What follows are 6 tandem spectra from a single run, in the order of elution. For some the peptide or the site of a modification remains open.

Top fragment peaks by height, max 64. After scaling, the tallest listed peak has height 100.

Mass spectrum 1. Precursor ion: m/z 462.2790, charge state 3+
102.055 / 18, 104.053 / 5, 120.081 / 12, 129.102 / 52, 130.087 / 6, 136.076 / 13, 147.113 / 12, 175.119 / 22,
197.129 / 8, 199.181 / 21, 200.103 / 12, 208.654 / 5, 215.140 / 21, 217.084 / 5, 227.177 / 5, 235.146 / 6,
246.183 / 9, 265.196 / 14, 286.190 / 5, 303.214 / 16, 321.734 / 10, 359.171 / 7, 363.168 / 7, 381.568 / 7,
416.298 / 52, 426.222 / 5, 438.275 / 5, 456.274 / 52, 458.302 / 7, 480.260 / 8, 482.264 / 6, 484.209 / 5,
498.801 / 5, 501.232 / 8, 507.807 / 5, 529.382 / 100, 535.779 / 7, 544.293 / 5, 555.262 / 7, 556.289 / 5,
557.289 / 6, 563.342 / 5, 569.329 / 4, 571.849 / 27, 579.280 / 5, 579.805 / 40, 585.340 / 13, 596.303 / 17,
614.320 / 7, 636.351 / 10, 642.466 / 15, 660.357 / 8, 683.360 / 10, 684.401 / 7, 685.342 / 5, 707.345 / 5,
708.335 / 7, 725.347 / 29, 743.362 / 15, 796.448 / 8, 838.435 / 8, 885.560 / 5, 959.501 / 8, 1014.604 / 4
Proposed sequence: EIKENEILIKR (99%)
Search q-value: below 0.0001
Assigned peaks: 175.119 -> y_1 | 303.214 -> y_2 | 416.298 -> y_3 | 208.654 -> y_3²⁺ | 529.382 -> y_4 | 265.196 -> y_4²⁺ | 642.466 -> y_5 | 321.734 -> y_5²⁺ | 885.560 -> y_7 | 1014.604 -> y_8 | 507.807 -> y_8²⁺ | 571.849 -> y_9²⁺ | 381.568 -> y_9³⁺ | 614.320 -> b_5 | 743.362 -> b_6 | 286.190 -> y_2-NH3 | 498.801 -> y_8-H2O²⁺ | 563.342 -> y_9-NH3²⁺ | 482.264 -> b_4-H2O | 596.303 -> b_5-H2O | 725.347 -> b_6-H2O | 838.435 -> b_7-H2O | 102.055 -> a_1 | 215.140 -> a_2 | 456.274 -> prec-H2O³⁺ | 199.181 -> int. IL-CO | 227.177 -> int. IL | 501.232 -> int. KENE

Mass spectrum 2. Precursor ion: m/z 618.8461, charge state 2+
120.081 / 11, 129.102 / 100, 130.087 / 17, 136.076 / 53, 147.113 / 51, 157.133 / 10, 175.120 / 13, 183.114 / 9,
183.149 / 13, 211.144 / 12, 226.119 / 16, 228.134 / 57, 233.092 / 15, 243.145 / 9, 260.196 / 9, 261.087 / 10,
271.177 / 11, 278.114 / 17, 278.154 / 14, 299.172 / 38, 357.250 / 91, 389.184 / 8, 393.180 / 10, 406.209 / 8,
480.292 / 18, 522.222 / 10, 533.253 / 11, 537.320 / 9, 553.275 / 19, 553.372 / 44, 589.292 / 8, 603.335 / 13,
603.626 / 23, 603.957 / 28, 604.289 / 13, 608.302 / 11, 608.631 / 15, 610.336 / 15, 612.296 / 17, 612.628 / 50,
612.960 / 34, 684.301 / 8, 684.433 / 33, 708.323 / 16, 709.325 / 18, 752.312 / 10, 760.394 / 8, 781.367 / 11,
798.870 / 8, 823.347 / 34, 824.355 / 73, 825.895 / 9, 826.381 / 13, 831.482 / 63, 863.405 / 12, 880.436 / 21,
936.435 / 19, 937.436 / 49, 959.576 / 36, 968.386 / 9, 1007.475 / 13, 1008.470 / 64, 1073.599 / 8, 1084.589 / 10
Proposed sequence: YNKFMPVPIK (99%)
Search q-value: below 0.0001
Assigned peaks: 147.113 -> y_1 | 260.196 -> y_2 | 357.250 -> y_3 | 553.372 -> y_5 | 831.482 -> y_7 | 959.576 -> y_8 | 480.292 -> y_8²⁺ | 537.320 -> y_9²⁺ | 278.114 -> b_2 | 406.209 -> b_3 | 553.275 -> b_4 | 781.367 -> b_6 | 880.436 -> b_7 | 129.102 -> y_1-H2O | 130.087 -> y_1-NH3 | 261.087 -> b_2-NH3 | 389.184 -> b_3-NH3 | 863.405 -> b_7-NH3 | 610.336 -> prec-NH3²⁺ | 120.081 -> Imm-F | 136.076 -> Imm-Y
Further peaks fit a co-eluting peptide: AGVAIDSVEDMK [z=2] - 228.134 -> b_3 | 278.154 -> y_2 | 299.172 -> b_4 | 393.180 -> y_3 | 522.222 -> y_4 | 708.323 -> y_6 | 823.347 -> y_7 | 936.435 -> y_8 | 1007.475 -> y_9

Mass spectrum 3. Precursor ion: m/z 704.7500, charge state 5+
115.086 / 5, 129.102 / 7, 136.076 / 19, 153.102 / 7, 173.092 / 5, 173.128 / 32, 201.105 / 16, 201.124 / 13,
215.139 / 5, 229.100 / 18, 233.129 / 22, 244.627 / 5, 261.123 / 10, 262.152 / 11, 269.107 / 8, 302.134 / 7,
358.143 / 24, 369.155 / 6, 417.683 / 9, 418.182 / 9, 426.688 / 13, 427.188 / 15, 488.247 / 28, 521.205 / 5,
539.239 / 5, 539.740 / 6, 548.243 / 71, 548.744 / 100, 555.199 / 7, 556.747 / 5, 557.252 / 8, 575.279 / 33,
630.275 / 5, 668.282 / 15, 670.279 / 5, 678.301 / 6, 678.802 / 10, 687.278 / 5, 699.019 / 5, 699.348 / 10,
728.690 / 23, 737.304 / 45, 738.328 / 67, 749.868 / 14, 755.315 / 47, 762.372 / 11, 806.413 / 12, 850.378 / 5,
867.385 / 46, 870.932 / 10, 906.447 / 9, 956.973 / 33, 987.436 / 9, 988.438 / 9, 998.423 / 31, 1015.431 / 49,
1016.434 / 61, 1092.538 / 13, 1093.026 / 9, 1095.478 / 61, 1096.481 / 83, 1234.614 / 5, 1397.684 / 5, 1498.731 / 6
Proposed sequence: TTESGLQYEILTPADGQKPTADDKVEVHYEGK (60%)
Assigned peaks: 1092.538 -> y_20²⁺ | 728.690 -> y_20³⁺ | 762.372 -> y_21³⁺ | 129.102 -> y_1-H2O | 1093.026 -> b_21-NH3²⁺ | 136.076 -> Imm-Y
Further peaks fit a co-eluting peptide: MHGNDLSPYPMEYSPESR [z=3] - 262.152 -> y_2 | 269.107 -> b_2 | 488.247 -> y_4 | 555.199 -> b_5 | 575.279 -> y_5 | 668.282 -> b_6 | 755.315 -> b_7 | 867.385 -> y_7 | 998.423 -> y_8 | 1015.431 -> b_9 | 1095.478 -> y_9

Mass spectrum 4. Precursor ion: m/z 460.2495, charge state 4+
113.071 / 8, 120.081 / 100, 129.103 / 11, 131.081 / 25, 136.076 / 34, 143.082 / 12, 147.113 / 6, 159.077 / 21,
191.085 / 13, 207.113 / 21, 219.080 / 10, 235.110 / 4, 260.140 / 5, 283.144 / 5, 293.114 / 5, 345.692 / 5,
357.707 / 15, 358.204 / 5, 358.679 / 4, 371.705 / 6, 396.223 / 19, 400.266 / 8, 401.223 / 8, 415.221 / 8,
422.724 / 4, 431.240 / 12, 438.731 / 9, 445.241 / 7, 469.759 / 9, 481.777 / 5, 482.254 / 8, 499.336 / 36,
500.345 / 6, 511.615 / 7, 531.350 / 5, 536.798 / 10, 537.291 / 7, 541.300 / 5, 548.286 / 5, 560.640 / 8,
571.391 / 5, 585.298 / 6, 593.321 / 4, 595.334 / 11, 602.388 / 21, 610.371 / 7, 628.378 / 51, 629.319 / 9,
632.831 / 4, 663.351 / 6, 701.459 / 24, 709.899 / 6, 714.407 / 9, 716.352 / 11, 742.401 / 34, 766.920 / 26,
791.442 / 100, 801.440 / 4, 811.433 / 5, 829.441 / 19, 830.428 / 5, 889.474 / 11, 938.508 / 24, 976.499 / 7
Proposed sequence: ASFNRPNLFYEVRPK (99%)
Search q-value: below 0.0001
Assigned peaks: 147.113 -> y_1 | 400.266 -> y_3 | 499.336 -> y_4 | 628.378 -> y_5 | 791.442 -> y_6 | 396.223 -> y_6²⁺ | 938.508 -> y_7 | 469.759 -> y_7²⁺ | 709.899 -> y_11²⁺ | 766.920 -> y_12²⁺ | 511.615 -> y_12³⁺ | 560.640 -> y_13³⁺ | 159.077 -> b_2 | 129.103 -> y_1-H2O | 610.371 -> y_5-H2O | 131.081 -> a_2 | 207.113 -> int. SF-CO | 235.110 -> int. SF | 293.114 -> int. YE | 548.286 -> int. YEVR | 120.081 -> Imm-F | 136.076 -> Imm-Y

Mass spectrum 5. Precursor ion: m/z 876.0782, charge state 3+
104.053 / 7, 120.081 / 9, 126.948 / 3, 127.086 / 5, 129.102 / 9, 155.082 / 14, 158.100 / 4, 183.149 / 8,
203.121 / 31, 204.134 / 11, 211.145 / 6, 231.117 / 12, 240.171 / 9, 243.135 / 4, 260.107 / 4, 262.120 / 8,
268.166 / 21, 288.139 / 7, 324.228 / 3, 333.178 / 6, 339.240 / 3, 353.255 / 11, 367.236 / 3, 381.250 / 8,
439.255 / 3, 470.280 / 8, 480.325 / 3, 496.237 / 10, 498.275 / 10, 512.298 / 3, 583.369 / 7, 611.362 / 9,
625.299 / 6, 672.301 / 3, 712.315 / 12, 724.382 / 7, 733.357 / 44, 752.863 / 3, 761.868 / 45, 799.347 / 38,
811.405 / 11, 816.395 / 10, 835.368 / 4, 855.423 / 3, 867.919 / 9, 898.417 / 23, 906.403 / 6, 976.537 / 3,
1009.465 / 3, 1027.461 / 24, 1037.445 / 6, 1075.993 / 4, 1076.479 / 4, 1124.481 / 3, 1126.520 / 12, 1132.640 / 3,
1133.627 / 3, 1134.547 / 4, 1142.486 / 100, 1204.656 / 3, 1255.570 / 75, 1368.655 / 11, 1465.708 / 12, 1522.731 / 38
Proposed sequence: GGFITDAEKQDVAEKMAYYSGMSK (90%)
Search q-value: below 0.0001
Assigned peaks: 672.301 -> y_6 | 835.368 -> y_7 | 906.403 -> y_8 | 1037.445 -> y_9 | 1075.993 -> y_19²⁺ | 1126.520 -> y_20²⁺ | 262.120 -> b_3 | 129.102 -> y_1-H2O | 1009.465 -> y_18-H2O²⁺ | 104.053 -> Imm-M | 120.081 -> Imm-F
Further peaks fit a co-eluting peptide: MVGPIIDEVSSEYEGK [z=2] - 204.134 -> y_2 | 231.117 -> b_2 | 288.139 -> b_3 | 333.178 -> y_3 | 498.275 -> b_5 | 611.362 -> b_6 | 712.315 -> y_6 | 799.347 -> y_7 | 898.417 -> y_8 | 1027.461 -> y_9 | 1142.486 -> y_10 | 1255.570 -> y_11 | 1368.655 -> y_12 | 1465.708 -> y_13 | 1522.731 -> y_14

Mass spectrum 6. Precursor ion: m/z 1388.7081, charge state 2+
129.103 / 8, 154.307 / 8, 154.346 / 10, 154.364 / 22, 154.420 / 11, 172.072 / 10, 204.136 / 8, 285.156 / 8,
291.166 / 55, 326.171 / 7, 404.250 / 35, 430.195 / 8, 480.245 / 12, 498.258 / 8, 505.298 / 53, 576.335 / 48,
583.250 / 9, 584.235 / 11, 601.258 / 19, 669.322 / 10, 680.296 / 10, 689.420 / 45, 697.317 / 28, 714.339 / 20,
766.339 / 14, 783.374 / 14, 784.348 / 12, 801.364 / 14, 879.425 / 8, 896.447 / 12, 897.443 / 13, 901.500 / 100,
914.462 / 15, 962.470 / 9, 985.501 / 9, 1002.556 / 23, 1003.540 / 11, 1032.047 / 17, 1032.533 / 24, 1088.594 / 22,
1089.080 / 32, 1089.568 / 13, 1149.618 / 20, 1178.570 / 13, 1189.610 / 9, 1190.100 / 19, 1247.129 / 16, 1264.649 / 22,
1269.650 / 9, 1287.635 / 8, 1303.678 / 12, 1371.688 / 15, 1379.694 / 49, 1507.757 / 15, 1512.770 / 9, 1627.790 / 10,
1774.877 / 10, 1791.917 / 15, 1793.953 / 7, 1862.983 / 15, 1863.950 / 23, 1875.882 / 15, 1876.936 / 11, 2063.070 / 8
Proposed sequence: GNLNSDISIAGNLKDDFTPDLATISGK (99%)
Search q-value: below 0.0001
Assigned peaks: 204.136 -> y_2 | 291.166 -> y_3 | 404.250 -> y_4 | 505.298 -> y_5 | 576.335 -> y_6 | 689.420 -> y_7 | 901.500 -> y_9 | 1002.556 -> y_10 | 1149.618 -> y_11 | 1264.649 -> y_12 | 1379.694 -> y_13 | 1507.757 -> y_14 | 1791.917 -> y_17 | 896.447 -> y_17²⁺ | 1862.983 -> y_18 | 2063.070 -> y_20 | 1032.047 -> y_20²⁺ | 1088.594 -> y_21²⁺ | 1189.610 -> y_23²⁺ | 172.072 -> b_2 | 285.156 -> b_3 | 601.258 -> b_6 | 714.339 -> b_7 | 801.364 -> b_8 | 914.462 -> b_9 | 985.501 -> b_10 | 1269.650 -> b_13 | 1512.770 -> b_15 | 1627.790 -> b_16 | 1774.877 -> b_17 | 1875.882 -> b_18 | 129.103 -> y_1-H2O | 583.250 -> b_6-H2O | 584.235 -> b_6-NH3 | 697.317 -> b_7-NH3 | 783.374 -> b_8-H2O | 784.348 -> b_8-NH3 | 897.443 -> b_9-NH3 | 879.425 -> b_17-NH3²⁺ | 1178.570 -> b_23-NH3²⁺ | 326.171 -> int. PDL | 430.195 -> int. LNSD | 498.258 -> int. PDLAT

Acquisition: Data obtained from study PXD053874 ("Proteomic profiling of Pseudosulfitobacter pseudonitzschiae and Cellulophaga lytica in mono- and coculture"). The study covers Cellulophaga lytica and Pseudosulfitobacter pseudonitzschiae. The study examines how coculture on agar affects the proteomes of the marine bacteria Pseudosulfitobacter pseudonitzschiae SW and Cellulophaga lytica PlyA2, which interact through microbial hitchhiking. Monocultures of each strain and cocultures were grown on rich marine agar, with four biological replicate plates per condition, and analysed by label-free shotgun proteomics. The enzyme used for digestion was trypsin. The peptide ions were fragmented by HCD; the mass spectrometer was Orbitrap Exploris 480.